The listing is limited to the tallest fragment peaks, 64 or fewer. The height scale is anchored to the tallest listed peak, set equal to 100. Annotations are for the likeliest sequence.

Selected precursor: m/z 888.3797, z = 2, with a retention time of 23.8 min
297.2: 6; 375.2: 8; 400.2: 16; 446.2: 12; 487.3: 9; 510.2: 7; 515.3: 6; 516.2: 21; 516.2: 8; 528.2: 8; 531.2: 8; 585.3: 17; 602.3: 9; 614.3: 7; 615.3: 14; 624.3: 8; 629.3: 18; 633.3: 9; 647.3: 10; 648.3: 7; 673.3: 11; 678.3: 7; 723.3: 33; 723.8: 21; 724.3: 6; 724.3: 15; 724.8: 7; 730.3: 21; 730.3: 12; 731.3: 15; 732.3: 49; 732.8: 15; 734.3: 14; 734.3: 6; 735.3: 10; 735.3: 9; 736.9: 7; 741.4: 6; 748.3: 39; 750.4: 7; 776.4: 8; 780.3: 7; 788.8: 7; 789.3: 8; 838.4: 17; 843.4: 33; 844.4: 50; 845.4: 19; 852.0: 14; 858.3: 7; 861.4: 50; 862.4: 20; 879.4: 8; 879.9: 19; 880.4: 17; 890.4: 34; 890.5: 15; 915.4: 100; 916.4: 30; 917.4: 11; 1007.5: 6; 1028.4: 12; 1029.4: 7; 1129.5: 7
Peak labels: 400.2 y3 | 528.2 y4 | 615.3 y5 | 858.3 y7 | 915.4 y8 | 1028.4 y9 | 1129.5 y10 | 375.2 b3 | 446.2 b4 | 647.3 b6 | 748.3 b7 | 861.4 b8 | 510.2 y4-H2O | 515.3 b5-H2O | 629.3 b6-H2O | 843.4 b8-H2O | 844.4 b8-NH3 | 890.5 a9 | 730.3 y6 or b7-H2O | 879.4 precursor-H2O²⁺ | 845.4 b8-NH3 13C | 862.4 b8 13C | 916.4 y8 13C
Sequence: IC[Carbamidomethyl]TASNTIGQDSQSMY 99%
PTMs: carbamidomethylation on C2
Calculated mass: 1774.7502 Da
Explained intensity: 50%
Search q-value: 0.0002
Protein match: Neural cell adhesion molecule 1 (NCAM1, P13591)
Species: Homo sapiens
Residues whose order the peaks leave open: I1-T3, S5-N6, Q10-D11, S14-Y16

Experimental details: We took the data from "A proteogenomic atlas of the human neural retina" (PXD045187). Species of origin: Homo sapiens. The sample: material: neural retina; clinical group: healthy (no visual impairment). Digested with chymotrypsin. Instrument of acquisition: timsTOF Pro 2. Fragment masses are of low resolution, good to about 0.5 m/z.